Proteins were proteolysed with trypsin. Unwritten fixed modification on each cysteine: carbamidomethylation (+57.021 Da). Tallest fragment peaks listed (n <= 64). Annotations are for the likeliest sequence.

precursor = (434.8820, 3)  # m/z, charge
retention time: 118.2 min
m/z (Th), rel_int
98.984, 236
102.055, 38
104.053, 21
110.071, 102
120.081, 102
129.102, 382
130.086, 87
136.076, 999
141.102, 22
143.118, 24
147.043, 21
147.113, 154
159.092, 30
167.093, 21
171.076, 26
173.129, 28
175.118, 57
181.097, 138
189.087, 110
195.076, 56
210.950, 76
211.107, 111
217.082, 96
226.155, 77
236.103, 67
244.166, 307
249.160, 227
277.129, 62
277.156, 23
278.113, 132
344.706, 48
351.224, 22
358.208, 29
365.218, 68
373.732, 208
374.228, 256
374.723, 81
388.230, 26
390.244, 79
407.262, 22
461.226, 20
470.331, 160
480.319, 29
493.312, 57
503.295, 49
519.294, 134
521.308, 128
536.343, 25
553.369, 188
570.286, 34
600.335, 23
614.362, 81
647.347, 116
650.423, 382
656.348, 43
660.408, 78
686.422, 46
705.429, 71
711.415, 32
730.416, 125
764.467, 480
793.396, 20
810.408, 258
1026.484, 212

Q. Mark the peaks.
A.
y1 +K: 147.11
y3 +SR: 390.24
y4 +E: 519.29
y5 +Q: 647.35
y6 +Y: 810.41
y8 +SE: 1026.48
y9 2+ +L: 570.29
b2 +YL: 277.16
y1-H2O: 129.10
y1-NH3: 130.09
y7-H2O 2+: 461.23
a2: 249.16
imm(E): 102.06
imm(Y): 136.08

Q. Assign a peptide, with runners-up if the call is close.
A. YLSEYQESRK (very strong)